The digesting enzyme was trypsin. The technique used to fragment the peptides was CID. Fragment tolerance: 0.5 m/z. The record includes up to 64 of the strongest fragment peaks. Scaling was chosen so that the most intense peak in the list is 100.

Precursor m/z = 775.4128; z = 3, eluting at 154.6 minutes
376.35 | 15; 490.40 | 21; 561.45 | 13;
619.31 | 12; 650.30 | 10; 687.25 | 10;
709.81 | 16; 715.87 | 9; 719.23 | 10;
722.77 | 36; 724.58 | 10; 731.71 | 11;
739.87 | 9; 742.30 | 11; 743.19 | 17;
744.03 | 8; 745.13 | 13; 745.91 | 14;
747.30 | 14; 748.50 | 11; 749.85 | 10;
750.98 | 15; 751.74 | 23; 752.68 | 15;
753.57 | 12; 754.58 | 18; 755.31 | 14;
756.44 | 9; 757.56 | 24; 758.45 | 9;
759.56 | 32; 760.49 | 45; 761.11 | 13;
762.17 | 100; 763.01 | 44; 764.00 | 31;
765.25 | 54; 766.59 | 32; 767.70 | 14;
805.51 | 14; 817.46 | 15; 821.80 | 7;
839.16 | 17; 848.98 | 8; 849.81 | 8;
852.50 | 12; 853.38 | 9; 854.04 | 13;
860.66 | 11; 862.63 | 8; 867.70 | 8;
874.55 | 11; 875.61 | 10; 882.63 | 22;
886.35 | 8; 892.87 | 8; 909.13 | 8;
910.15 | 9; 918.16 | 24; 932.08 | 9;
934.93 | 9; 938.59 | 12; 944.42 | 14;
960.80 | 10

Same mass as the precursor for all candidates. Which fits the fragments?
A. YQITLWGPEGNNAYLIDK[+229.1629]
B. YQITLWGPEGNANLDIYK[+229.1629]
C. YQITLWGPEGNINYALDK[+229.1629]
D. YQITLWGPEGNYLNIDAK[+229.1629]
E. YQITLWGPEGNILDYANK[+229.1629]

Pick E, YQITLWGPEGNILDYANK[+229.1629]. In terms of matched b and y ions, the counts are 9 for A, 10 for B, 9 for C, 9 for D and 13 for E.

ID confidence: almost certain, 99%
Peak annotations: 376.35 (y1) | 490.40 (y2) | 561.45 (y3) | 724.58 (y4) | 760.49 (y12²⁺) | 910.15 (y14²⁺) | 960.80 (y15²⁺) | 805.51 (b6) | 862.63 (b7) | 687.25 (b12²⁺) | 882.63 (b15²⁺) | 918.16 (b16²⁺) | 909.13 (b16-H2O²⁺) | 619.31 (b5 or y9²⁺)